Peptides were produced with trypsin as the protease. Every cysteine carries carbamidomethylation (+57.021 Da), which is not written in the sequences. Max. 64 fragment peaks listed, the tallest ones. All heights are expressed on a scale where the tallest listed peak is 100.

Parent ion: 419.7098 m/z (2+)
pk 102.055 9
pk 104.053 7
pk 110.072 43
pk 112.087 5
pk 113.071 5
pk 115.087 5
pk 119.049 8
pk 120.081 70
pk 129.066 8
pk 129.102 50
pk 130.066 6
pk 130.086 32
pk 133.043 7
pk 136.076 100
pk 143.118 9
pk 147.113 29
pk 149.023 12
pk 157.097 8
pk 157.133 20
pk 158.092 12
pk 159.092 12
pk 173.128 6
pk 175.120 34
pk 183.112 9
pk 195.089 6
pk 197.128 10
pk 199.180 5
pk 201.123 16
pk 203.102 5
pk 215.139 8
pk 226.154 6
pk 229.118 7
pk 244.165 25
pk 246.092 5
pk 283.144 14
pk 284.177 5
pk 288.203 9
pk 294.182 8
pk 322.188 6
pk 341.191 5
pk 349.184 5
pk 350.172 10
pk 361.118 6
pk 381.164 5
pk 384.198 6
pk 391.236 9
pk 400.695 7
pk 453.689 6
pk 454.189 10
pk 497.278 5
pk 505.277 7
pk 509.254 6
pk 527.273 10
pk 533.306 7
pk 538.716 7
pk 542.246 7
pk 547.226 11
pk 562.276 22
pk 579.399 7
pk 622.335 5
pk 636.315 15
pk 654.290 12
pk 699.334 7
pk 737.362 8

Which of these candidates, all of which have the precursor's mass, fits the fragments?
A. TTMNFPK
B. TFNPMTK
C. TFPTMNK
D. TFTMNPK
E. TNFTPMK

The answer is A.

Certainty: near certain, 99%
Fragment assignments: y1+ at 147.113, y2+ at 244.165, y3+ at 391.236, y4+ at 505.277, y5+ at 636.315, y6+ at 737.362, b2+ at 203.102, y1-H2O+ at 129.102, y1-NH3+ at 130.086, y2-H2O+ at 226.154, immonium M at 104.053, immonium F at 120.081